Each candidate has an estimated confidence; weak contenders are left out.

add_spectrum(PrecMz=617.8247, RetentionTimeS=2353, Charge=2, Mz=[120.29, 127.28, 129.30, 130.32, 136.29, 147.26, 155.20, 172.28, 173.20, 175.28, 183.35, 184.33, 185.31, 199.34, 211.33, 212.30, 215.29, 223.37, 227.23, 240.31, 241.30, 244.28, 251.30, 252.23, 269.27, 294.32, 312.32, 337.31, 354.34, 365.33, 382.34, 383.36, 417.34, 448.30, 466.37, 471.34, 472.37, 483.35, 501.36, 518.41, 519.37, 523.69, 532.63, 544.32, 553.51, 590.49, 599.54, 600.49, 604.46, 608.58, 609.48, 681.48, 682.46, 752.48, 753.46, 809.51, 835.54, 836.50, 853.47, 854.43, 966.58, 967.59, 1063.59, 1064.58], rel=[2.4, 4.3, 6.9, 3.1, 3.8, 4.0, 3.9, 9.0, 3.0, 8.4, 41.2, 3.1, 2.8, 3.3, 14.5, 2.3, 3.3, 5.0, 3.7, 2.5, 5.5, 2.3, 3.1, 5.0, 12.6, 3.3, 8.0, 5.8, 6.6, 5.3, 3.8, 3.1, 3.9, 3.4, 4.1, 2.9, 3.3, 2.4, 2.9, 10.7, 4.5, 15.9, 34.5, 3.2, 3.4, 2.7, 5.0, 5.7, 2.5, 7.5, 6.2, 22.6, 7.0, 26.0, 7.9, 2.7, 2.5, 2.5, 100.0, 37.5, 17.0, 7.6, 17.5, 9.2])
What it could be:
#1 GNPITAYTIER (high, 99%)
Molecular formula: C54H87N15O18; Intensity explained: 69%; Protein match: Myomesin-3 (MYOM3, Q5VTT5); Observed mass: 1233.635 Da; Order not fixed by the main ion series: G1-N2, I9-E10
Assignments: [(853.47, "y(7)"), (854.43, "y(7)+i"), (532.63, "y(9)^2"), (752.48, "y(6)"), (681.48, "y(5)"), (1063.59, "y(9)"), (966.58, "y(8)"), (523.69, "y(9)-18^2"), (269.27, "b(3)"), (518.41, "y(4)"), (1064.58, "y(9)+i"), (172.28, "b(2)"), (175.28, "y(1)"), (753.46, "y(6)+i"), (967.59, "y(8)+i"), (682.46, "y(5)+i"), (354.34, "a(4)"), (241.30, "a(3)"), (365.33, "b(4)-17"), (252.23, "b(3)-17"), (519.37, "y(4)+i"), (466.37, "b(5)-17"), (417.34, "y(3)"), (155.20, "b(2)-17"), (382.34, "b(4)"), (136.29, "imm. Y"), (251.30, "b(3)-18"), (501.36, "y(4)-17"), (835.54, "y(7)-18"), (483.35, "b(5)")]

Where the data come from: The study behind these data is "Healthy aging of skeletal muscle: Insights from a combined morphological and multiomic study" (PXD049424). Organism: Homo sapiens. Conditions of this sample: material: skeletal muscle biopsy; clinical group: healthy (no neuromuscular disorder); extract: whole tissue protein lysate, tryptic digest. Digestion of the proteins employed trypsin. Peptides were fragmented with HCD and the spectra were recorded on Orbitrap Fusion Lumos. Fragment masses are of low resolution, good to about 0.5 m/z.